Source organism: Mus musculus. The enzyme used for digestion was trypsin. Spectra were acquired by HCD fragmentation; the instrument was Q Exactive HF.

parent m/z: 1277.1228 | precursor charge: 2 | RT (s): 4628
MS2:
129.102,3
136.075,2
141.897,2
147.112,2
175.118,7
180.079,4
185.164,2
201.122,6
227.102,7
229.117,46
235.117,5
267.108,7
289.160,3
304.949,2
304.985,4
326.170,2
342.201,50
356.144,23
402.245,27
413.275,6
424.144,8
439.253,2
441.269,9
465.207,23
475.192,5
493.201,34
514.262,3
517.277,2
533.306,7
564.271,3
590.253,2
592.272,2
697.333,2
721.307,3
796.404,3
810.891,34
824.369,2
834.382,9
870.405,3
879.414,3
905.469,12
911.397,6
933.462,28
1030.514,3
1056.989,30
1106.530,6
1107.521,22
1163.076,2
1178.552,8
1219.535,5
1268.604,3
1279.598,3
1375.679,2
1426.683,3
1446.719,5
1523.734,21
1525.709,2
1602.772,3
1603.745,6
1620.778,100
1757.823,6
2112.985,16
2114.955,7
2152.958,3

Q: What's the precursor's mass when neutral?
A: 2552.231 Da, from (m/z − 1.00728) × 2.

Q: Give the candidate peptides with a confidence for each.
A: VELVPEEHPPFTAPVSFC(cam)DLGGR
Reliability: 99%

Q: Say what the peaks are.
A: 1620.778: y15; 342.201: b3; 229.117: b2; 493.201: int. PEEH; 810.891: y15(2+); 1056.989: y19(2+); 933.462: b8; 402.245: y4; 356.144: int. PEE; 1107.521: y10; 1523.734: y14; 2112.985: y19; 905.469: a8; 441.269: b4; 1178.552: y11; 175.118: y1; 267.108: int. EH; 227.102: int. PE; 201.122: a2; 1757.823: y16; 911.397: y8; 1603.745: y15-NH3; 413.275: a4; 1106.530: y20(2+); 235.117: int. HP; 1446.719: b13; 1279.598: y12; 870.405: y16-H2O(2+); 1030.514: b9; 879.414: y16(2+); 796.404: b7; 514.262: int. PPFTA; 1602.772: y15-H2O; 1268.604: prec-NH3(2+); 289.160: y3; 1426.683: y13; 590.253: int. PEEHP; 517.277: y5; 326.170: int. VPE; 1163.076: y21(2+); 1375.679: b12; 824.369: y7; 439.253: int. ELVP

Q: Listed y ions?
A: y1, y3, y4, y5, y7, y8, y10, y11, y12, y13, y14, y15, y16, y19, y20 and y21.